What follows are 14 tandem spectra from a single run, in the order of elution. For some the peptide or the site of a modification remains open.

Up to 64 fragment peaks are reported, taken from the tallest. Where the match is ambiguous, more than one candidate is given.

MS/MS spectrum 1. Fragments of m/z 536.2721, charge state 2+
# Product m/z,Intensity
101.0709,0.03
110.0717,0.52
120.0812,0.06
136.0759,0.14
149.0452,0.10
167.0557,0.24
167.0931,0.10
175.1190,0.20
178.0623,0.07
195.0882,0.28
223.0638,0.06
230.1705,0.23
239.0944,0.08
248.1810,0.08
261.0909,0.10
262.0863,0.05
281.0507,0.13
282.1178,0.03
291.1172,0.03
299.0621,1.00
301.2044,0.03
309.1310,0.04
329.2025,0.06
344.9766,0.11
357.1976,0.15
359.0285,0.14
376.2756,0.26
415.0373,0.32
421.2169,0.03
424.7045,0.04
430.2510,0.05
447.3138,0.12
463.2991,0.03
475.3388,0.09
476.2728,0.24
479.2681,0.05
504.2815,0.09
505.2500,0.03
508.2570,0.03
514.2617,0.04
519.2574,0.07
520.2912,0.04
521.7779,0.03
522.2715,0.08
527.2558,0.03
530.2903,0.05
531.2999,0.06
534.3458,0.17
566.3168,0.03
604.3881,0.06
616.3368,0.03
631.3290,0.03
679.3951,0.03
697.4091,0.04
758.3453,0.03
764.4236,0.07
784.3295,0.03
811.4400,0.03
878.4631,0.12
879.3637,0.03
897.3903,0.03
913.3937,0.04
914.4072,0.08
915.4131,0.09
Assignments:
* 376.2756 = y1
* 447.3138 = y2
* 534.3458 = y3
* 697.4091 = y4
* 261.0909 = b2
* 679.3951 = y4-H2O
* 136.0759 = Imm-Y
* 230.1705 = tag ion
Plausible peptides:
#1 (+42.01)-AM(+15.99)NYSAK(+229.16) (good, 90%)

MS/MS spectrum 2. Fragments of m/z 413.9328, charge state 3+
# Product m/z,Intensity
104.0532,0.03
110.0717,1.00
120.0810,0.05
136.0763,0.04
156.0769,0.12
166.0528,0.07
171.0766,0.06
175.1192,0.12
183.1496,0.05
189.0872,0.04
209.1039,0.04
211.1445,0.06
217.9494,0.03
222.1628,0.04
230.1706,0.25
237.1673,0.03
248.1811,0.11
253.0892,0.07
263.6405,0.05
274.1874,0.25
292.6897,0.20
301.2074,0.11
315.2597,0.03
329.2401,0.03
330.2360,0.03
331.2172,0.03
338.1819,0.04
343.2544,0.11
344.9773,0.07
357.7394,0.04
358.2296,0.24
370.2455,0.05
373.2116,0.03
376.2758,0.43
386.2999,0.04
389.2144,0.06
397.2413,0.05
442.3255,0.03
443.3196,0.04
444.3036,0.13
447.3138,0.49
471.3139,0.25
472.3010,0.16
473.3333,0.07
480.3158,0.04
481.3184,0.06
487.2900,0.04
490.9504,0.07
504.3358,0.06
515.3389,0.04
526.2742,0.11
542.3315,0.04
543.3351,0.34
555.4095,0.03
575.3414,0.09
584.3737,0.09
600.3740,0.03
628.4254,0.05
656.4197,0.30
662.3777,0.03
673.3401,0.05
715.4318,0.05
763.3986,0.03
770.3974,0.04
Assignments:
* 376.2758 = y1
* 447.3138 = y2
* 584.3737 = y3
* 292.6897 = y3++
* 343.2544 = b1
* 472.3010 = b2
* 543.3351 = b3
* 656.4197 = b4
* 397.2413 = b5++
* 315.2597 = a1
* 444.3036 = a2
* 515.3389 = a3
* 628.4254 = a4
* 209.1039 = int HA
* 110.0717 = Imm-H
* 230.1706 = tag ion
Plausible peptides:
#1 (+229.16)-IEALHAK(+229.16) (tentative, 45%)
#2 (+229.16)-LEAIHAK(+229.16) (tentative, 45%)
The I/L forms fit the peaks equally well.

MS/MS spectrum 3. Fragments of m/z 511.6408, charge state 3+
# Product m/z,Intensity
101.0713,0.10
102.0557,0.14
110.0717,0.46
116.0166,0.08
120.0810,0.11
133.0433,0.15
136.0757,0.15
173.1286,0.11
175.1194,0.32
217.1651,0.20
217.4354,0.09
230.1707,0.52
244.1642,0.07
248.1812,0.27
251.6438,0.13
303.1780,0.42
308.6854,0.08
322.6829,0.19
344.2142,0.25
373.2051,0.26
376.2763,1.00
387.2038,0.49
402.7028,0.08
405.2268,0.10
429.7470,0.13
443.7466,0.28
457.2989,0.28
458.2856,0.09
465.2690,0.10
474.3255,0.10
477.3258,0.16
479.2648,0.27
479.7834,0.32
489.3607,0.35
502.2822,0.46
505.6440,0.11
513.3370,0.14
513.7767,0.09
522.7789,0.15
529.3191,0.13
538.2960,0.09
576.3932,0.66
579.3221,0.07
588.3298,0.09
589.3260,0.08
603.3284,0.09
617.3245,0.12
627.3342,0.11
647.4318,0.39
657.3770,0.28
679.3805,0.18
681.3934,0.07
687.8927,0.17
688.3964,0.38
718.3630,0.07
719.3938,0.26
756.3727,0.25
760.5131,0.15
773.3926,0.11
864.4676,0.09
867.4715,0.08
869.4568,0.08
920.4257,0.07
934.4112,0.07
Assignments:
* 376.2763 = y1
* 489.3607 = y2
* 576.3932 = y3
* 647.4318 = y4
* 760.5131 = y5
* 322.6829 = b3++
* 387.2038 = b4++
* 443.7466 = b5++
* 479.2648 = b6++
* 522.7789 = b7++
* 579.3221 = b8++
* 627.3342 = b3-NH3
* 756.3727 = b4-NH3
* 869.4568 = b5-NH3
* 513.7767 = b7-H2O++
* 102.0557 = Imm-E
* 230.1707 = tag ion
Plausible peptides:
#1 (+229.16)-REEELASLK(+229.16) (firm, 99%)

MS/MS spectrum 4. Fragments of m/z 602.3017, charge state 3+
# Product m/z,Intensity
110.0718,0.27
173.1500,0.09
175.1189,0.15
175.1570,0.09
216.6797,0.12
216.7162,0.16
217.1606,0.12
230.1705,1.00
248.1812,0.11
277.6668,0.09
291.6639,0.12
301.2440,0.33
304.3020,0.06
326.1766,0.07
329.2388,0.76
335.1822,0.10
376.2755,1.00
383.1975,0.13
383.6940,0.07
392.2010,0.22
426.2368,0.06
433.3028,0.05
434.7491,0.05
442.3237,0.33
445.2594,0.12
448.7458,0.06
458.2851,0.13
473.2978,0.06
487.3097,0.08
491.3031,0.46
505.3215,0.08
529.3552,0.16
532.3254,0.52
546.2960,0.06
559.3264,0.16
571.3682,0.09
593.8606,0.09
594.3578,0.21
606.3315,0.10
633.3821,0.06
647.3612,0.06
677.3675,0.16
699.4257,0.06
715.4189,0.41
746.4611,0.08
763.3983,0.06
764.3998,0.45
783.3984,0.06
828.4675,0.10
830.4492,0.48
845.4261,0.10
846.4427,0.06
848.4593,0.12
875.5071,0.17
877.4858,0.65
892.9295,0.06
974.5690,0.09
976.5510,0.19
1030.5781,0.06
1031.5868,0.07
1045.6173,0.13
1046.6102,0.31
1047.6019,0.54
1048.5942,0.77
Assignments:
* 175.1189 = y1
* 532.3254 = y4
* 647.3612 = y5
* 445.2594 = b2
* 291.6639 = b3++
* 335.1822 = b4++
* 783.3984 = b5
* 392.2010 = b5++
* 448.7458 = b6++
* 326.1766 = b4-H2O++
* 383.1975 = b5-H2O++
* 383.6940 = b5-NH3++
* 110.0718 = Imm-H
* 230.1705 = tag ion
Plausible peptides:
#1 (+229.16)-TNHSNIM(+15.99)DDPFIR (good, 90%)

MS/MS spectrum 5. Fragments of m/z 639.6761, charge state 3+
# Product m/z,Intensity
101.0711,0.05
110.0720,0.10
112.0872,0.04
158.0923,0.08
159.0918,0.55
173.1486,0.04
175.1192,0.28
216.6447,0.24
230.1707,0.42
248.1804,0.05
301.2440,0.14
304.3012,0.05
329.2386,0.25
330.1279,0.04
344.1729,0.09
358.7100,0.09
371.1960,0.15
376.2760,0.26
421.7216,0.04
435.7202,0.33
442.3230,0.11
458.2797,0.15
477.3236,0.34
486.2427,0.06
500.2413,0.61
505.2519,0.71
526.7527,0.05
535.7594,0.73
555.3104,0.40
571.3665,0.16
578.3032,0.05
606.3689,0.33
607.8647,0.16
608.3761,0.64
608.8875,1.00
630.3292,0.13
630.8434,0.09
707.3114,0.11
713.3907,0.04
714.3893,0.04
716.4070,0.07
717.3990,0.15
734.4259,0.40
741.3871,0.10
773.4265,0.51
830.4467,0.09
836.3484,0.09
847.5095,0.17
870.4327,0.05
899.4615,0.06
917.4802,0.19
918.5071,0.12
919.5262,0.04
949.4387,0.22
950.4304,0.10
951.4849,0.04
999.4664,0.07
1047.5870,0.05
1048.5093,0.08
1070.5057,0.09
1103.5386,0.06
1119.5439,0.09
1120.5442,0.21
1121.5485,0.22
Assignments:
* 376.2760 = y1
* 477.3236 = y2
* 606.3689 = y3
* 734.4259 = y4
* 847.5095 = y5
* 1047.5870 = y7
* 555.3104 = b3
* 741.3871 = b4
* 371.1960 = b4++
* 870.4327 = b5
* 435.7202 = b5++
* 999.4664 = b6
* 500.2413 = b6++
* 1070.5057 = b7
* 535.7594 = b7++
* 716.4070 = y4-H2O
* 717.3990 = y4-NH3
* 358.7100 = y4-H2O++
* 526.7527 = b7-H2O++
* 713.3907 = a4
* 330.1279 = int EEA
* 101.0711 = Imm-Q
* 110.0720 = Imm-H
* 159.0918 = Imm-W
* 230.1707 = tag ion
Plausible peptides:
#1 (+229.16)-TSHWEEAIQETK(+229.16) (firm, 99%)

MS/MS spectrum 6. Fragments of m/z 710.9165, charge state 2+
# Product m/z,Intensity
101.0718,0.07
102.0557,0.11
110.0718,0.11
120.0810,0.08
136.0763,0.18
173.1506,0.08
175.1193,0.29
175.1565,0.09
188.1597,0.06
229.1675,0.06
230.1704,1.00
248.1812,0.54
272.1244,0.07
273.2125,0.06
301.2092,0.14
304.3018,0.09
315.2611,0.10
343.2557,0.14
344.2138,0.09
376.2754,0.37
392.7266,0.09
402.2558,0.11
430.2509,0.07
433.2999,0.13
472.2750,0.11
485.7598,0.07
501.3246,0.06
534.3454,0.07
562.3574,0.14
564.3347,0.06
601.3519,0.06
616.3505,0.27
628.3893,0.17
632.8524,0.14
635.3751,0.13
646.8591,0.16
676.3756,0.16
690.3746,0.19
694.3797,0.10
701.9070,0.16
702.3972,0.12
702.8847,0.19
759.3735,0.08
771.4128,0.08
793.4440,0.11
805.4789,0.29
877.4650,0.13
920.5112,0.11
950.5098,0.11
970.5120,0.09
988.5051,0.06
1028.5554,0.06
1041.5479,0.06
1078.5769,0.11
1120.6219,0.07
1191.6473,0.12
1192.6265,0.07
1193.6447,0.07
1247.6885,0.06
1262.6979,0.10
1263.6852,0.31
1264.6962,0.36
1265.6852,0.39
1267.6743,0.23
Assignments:
* 376.2754 = y1
* 534.3454 = y3
* 694.3797 = y4
* 793.4440 = y5
* 1078.5769 = y8
* 343.2557 = b1
* 628.3893 = b4
* 315.2611 = a1
* 701.9070 = precursor-H2O++
* 702.3972 = precursor-NH3++
* 230.1704 = tag ion
Plausible peptides:
#1 (+229.16)-LGLDVC(+57.02)SAK(+229.16) (firm, 99%)

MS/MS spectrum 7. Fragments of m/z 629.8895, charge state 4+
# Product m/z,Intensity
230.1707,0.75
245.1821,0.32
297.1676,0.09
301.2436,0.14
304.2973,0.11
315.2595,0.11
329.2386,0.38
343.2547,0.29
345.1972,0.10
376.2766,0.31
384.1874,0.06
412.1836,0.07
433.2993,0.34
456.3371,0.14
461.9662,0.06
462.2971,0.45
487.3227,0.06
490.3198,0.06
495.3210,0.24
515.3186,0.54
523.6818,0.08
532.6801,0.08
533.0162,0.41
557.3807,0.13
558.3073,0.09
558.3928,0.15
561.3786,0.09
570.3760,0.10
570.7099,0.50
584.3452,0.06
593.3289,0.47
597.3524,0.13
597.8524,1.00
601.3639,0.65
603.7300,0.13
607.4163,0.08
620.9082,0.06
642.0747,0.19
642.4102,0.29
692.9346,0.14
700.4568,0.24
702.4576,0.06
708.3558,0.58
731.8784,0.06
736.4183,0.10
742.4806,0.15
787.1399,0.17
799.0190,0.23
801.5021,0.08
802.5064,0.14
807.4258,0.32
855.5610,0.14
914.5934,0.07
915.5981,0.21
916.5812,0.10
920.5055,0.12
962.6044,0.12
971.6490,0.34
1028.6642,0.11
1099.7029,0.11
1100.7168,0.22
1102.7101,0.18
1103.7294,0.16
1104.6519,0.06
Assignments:
* 376.2766 = y1
* 433.2993 = y2
* 593.3289 = y3
* 297.1676 = y3++
* 708.3558 = y4
* 807.4258 = y5
* 920.5055 = y6
* 345.1972 = b1
* 702.4576 = b2
* 462.2971 = b6+++
* 742.4806 = b7++
* 495.3210 = b7+++
* 799.0190 = b8++
* 533.0162 = b8+++
* 855.5610 = b9++
* 570.7099 = b9+++
* 603.7300 = b10+++
* 962.6044 = b11++
* 642.0747 = b11+++
* 230.1707 = tag ion
* 642.4102 = b11+++ iso1
Plausible peptides:
#1 (+229.16)-DK(+229.16)PLK(+229.16)DVIIVDC(+57.02)GK(+229.16) (firm, 99%)

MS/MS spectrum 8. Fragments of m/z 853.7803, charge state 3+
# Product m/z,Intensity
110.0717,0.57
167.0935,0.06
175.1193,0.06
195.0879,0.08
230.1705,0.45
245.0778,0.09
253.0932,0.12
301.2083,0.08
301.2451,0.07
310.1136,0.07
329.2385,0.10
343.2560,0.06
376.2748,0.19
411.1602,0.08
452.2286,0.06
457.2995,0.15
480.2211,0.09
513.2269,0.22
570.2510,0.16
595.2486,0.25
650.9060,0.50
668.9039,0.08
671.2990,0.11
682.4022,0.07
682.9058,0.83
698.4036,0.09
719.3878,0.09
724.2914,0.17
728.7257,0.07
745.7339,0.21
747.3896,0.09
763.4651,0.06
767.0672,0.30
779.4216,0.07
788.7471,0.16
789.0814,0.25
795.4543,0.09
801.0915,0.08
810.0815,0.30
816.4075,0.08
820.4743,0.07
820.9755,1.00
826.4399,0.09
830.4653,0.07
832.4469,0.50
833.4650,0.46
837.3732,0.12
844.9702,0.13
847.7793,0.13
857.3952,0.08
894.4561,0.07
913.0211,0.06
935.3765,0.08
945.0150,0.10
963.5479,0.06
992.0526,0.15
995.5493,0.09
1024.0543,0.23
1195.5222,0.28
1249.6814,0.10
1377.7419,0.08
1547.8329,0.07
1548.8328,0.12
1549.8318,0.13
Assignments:
* 513.2269 = y4
* 570.2510 = y5
* 671.2990 = y6
* 1195.5222 = y12
* 301.2083 = b1
* 747.3896 = b5
* 894.4561 = b6
* 682.9058 = b8++
* 795.4543 = b11++
* 945.0150 = b14++
* 995.5493 = b15++
* 1024.0543 = b16++
* 837.3732 = y8-H2O
* 830.4653 = b6-CH4SO
* 832.4469 = precursor-CH4SO+++
* 847.7793 = precursor-H2O+++
* 310.1136 = int GHD
* 411.1602 = int TGHD
* 480.2211 = int PSTGH
* 595.2486 = int PSTGHD
* 110.0717 = Imm-H
* 230.1705 = tag ion
Plausible peptides:
#1 (+229.16)-AM(+15.99)EGIFIK(+229.16)PGADPSTGHDEL (good, 90%)

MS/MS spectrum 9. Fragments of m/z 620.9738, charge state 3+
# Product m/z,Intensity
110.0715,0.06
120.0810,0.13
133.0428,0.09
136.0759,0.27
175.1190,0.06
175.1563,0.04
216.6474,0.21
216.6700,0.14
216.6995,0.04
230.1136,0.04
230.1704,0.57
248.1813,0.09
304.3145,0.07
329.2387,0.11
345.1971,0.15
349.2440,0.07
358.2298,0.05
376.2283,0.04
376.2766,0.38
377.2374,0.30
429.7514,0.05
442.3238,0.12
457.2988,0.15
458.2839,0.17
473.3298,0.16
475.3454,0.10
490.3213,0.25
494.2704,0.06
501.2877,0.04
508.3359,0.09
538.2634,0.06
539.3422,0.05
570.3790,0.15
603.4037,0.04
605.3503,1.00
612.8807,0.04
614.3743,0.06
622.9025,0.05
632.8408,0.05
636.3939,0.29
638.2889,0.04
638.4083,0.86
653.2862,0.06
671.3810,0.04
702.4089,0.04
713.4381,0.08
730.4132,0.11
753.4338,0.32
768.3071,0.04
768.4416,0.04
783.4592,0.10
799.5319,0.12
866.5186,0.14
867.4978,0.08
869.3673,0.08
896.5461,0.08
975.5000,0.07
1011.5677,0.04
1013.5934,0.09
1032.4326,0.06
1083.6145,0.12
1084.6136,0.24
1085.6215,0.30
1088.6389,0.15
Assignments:
* 175.1190 = y1
* 538.2634 = y4
* 653.2862 = y5
* 869.3673 = y7
* 1032.4326 = y8
* 358.2298 = b1
* 457.2988 = b2
* 570.3790 = b3
* 730.4132 = b4
* 120.0810 = Imm-F
* 133.0428 = Imm-C(cam)
* 136.0759 = Imm-Y
* 230.1704 = tag ion
Plausible peptides:
#1 (+229.16)-QVIC(+57.02)VYTDDFTDR (good, 90%)

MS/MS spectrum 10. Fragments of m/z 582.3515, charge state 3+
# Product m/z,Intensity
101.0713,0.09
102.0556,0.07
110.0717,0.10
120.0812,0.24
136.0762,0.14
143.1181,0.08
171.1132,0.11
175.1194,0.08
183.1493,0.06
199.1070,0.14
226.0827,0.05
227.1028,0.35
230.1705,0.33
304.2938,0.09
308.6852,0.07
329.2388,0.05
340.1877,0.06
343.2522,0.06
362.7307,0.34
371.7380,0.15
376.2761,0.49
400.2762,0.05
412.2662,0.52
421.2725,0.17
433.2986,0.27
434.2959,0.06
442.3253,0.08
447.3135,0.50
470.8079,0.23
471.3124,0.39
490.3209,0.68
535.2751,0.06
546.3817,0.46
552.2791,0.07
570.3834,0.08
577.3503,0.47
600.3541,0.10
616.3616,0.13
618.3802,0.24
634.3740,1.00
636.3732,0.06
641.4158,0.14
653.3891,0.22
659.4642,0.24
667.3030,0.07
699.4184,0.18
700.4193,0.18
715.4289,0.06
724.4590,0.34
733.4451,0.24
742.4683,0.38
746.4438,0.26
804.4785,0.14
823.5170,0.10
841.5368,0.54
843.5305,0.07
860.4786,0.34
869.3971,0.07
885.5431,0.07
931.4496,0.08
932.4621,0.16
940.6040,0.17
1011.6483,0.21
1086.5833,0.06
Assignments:
* 376.2761 = y1
* 447.3135 = y2
* 546.3817 = y3
* 659.4642 = y4
* 400.2762 = b2
* 471.3124 = b3
* 618.3802 = b4
* 746.4438 = b5
* 860.4786 = b6
* 1086.5833 = b8
* 340.1877 = int PEI
* 101.0713 = Imm-Q
* 102.0556 = Imm-E
* 120.0812 = Imm-F
* 230.1705 = tag ion
Plausible peptides:
#1 (+229.16)-GIAFQNPEIVAK(+229.16) (firm, 99%)
Probable second peptide in the scan: (+229.16)-VLQATVVAVGSGGK(+229.16)/3 at m/z 582.03, with y2 433.2986, b2 442.3253, y3 490.3209, b3 570.3834, y4 577.3503, y5 634.3740, b4 641.4158, y6 733.4451, b5 742.4683, y7 804.4785, b6 841.5368, b7 940.6040

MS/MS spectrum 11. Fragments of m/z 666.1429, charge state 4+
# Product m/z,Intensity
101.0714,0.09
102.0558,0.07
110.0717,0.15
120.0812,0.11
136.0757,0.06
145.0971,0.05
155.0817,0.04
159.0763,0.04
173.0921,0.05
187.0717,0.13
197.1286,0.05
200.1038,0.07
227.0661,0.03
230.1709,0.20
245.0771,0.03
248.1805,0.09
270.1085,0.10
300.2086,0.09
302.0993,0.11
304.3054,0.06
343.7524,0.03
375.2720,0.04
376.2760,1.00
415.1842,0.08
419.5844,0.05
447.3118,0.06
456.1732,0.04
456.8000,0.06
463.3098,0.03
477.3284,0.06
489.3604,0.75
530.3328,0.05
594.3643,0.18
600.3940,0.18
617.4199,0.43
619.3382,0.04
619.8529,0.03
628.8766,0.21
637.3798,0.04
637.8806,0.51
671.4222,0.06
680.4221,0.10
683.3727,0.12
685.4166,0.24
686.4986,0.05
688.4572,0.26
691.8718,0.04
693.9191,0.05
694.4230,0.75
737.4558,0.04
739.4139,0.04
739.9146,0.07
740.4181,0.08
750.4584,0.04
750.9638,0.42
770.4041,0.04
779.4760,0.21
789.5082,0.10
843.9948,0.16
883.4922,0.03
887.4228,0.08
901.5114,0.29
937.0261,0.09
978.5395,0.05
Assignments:
* 376.2760 = y1
* 489.3604 = y2
* 617.4199 = y3
* 688.4572 = y4
* 789.5082 = y5
* 686.4986 = b2
* 343.7524 = b2++
* 456.8000 = b4++
* 530.3328 = b5++
* 594.3643 = b6++
* 637.8806 = b7++
* 694.4230 = b8++
* 750.9638 = b9++
* 779.4760 = b10++
* 843.9948 = b11++
* 901.5114 = b12++
* 937.0261 = b13++
* 600.3940 = y3-NH3
* 628.8766 = b7-H2O++
* 685.4166 = b8-H2O++
* 978.5395 = b14-H2O++
* 145.0971 = int AT-CO
* 155.0817 = int AT-H2O
* 159.0763 = int GE-CO
* 173.0921 = int AT
* 187.0717 = int GE
* 197.1286 = int VP
* 200.1038 = int AQ
* 227.0661 = int ED-H2O
* 245.0771 = int ED
* 302.0993 = int GED
* 415.1842 = int IGED
* 101.0714 = Imm-Q
* 102.0558 = Imm-E
* 120.0812 = Imm-F
* 230.1709 = tag ion
Plausible peptides:
#1 (+229.16)-K(+229.16)VPEFQSLIGEDATAQLK(+229.16) (firm, 99%)

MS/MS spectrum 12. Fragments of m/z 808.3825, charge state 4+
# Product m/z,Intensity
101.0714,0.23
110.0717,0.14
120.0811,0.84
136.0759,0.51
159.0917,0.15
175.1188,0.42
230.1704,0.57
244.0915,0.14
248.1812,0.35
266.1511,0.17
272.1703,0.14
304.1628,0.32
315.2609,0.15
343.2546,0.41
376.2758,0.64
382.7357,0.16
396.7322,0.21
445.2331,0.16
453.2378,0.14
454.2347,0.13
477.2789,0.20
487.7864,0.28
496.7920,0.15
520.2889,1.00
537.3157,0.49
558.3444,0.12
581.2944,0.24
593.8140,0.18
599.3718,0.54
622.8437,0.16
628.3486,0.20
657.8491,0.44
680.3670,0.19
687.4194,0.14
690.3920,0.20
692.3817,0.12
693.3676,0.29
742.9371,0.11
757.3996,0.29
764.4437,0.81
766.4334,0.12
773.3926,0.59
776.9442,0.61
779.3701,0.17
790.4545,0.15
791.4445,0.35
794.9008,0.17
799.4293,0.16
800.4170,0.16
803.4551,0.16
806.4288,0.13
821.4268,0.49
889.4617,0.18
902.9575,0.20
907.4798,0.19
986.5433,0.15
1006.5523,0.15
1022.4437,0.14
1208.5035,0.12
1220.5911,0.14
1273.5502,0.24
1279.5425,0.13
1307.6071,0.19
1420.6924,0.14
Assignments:
* 175.1188 = y1
* 1022.4437 = y8
* 1208.5035 = y10
* 1279.5425 = y11
* 593.8140 = b8++
* 657.8491 = b9++
* 693.3676 = b10++
* 757.3996 = b11++
* 821.4268 = b12++
* 902.9575 = b13++
* 101.0714 = Imm-Q
* 120.0811 = Imm-F
* 136.0759 = Imm-Y
* 159.0917 = Imm-W
* 230.1704 = tag ion
Plausible peptides:
#1 (+229.16)-RQDLEDSLQAQQYFADANEAESWMR (good, 90%)

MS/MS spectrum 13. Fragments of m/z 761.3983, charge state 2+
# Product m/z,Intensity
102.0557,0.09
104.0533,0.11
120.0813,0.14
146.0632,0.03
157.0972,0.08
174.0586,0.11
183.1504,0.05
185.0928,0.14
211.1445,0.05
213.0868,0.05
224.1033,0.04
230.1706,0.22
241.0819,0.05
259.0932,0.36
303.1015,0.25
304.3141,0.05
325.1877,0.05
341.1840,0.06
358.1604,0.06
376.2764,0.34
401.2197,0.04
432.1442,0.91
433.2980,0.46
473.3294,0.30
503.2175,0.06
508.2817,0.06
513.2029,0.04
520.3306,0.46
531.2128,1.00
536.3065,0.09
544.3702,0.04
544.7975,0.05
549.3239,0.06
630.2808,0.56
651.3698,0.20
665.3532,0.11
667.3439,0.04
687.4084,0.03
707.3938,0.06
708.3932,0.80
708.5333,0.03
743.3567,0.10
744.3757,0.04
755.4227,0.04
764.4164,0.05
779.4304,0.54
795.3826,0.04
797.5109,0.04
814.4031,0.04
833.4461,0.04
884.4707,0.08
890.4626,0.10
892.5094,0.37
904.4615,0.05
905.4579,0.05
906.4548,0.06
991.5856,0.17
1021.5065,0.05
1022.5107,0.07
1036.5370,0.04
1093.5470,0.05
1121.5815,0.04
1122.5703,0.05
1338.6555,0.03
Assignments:
* 376.2764 = y1
* 433.2980 = y2
* 520.3306 = y3
* 651.3698 = y4
* 708.3932 = y5
* 779.4304 = y6
* 892.5094 = y7
* 991.5856 = y8
* 174.0586 = b1
* 303.1015 = b2
* 432.1442 = b3
* 531.2128 = b4
* 630.2808 = b5
* 814.4031 = b7
* 513.2029 = b4-H2O
* 146.0632 = a1
* 503.2175 = a4
* 241.0819 = int EE-H2O
* 259.0932 = int EE
* 358.1604 = int EEV
* 102.0557 = Imm-E
* 104.0533 = Imm-M
* 230.1706 = tag ion
Plausible peptides:
#1 (+42.01)-MEEVVIAGMSGK(+229.16) (firm, 99%)

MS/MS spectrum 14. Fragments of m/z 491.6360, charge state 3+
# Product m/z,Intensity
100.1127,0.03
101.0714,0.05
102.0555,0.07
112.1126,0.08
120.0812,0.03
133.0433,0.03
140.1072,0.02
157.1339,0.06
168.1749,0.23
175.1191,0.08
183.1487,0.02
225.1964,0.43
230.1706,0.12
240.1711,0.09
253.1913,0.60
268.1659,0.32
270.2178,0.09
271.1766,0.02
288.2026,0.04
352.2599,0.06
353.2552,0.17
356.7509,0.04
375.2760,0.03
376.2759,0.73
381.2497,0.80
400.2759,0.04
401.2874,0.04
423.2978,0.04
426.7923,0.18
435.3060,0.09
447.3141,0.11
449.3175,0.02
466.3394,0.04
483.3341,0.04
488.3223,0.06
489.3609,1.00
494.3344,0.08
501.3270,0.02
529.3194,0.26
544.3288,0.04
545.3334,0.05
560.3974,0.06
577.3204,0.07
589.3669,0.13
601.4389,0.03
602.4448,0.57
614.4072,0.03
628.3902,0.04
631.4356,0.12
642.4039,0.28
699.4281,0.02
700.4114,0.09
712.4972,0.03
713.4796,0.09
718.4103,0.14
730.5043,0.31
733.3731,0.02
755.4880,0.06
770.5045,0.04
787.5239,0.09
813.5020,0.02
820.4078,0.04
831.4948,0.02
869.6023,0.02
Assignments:
* 175.1191 = y1
* 288.2026 = y2
* 401.2874 = y3
* 488.3223 = y4
* 589.3669 = y5
* 718.4103 = y6
* 831.4948 = y7
* 400.2759 = b2
* 529.3194 = b3
* 642.4039 = b4
* 755.4880 = b5
* 271.1766 = y2-NH3
* 501.3270 = a3
* 614.4072 = a4
* 102.0555 = Imm-E
* 230.1706 = tag ion
Plausible peptides:
#1 (+229.16)-GLELLETSLLR (good, 90%)

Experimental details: Organism: Rattus norvegicus. Adenohypophysis lysed in 8 M urea, reduced, alkylated, trypsin digested, TMT labelled, high-pH reverse-phase fractionated, IMAC phosphopeptide enrichment; EASY-nLC 1200 nanoLC coupled to Q Exactive HF-X, DDA, MaxQuant. Sample details: material: adenohypophysis; multiplexed conditions: negative control and GnRH (gonadorelin) treated. Digestion enzyme: trypsin. Fragmentation: HCD.